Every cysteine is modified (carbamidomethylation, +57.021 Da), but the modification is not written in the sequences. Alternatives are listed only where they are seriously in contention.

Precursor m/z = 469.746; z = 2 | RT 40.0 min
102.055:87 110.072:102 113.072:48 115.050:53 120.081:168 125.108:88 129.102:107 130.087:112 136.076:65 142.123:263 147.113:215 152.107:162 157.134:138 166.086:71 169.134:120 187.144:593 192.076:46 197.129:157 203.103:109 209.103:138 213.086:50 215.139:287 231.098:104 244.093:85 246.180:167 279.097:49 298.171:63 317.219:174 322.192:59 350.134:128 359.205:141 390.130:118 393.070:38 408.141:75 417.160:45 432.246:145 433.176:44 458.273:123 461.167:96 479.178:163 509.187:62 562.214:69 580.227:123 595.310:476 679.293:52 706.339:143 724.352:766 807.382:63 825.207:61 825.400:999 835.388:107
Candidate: LTEYDAVK [99%]
PTMs: none; Elemental formula: C42H67N9O15; Intensity explained: 68%; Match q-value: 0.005; Cleavage: one end was not made by the enzyme
Interpreted peaks: 147.113 y1 | 246.180 y2 | 317.219 y3 | 432.246 y4 | 595.310 y5 | 724.352 y6 | 825.400 y7 | 215.139 b2 | 129.102 y1-18 | 130.087 y1-17 | 706.339 y6-18 | 807.382 y7-18 | 197.129 b2-18 | 187.144 a2 | 203.103 TE-28 internal | 213.086 TE-18 internal | 231.098 TE internal | 279.097 YD internal | 350.134 YDA internal | 390.130 EYD-18 internal | 408.141 EYD internal | 479.178 EYDA internal | 509.187 TEYD internal | 102.055 immonium E | 136.076 immonium Y

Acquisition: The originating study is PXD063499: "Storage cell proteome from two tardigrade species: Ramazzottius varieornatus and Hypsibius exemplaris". The study's record names Ramazzottius varieornatus and Hypsibius exemplaris. Recorded for this sample: material: storage cells; treatment: starved 48 h. The digestion used trypsin. Instrument and fragmentation method: Orbitrap Exploris 480, HCD.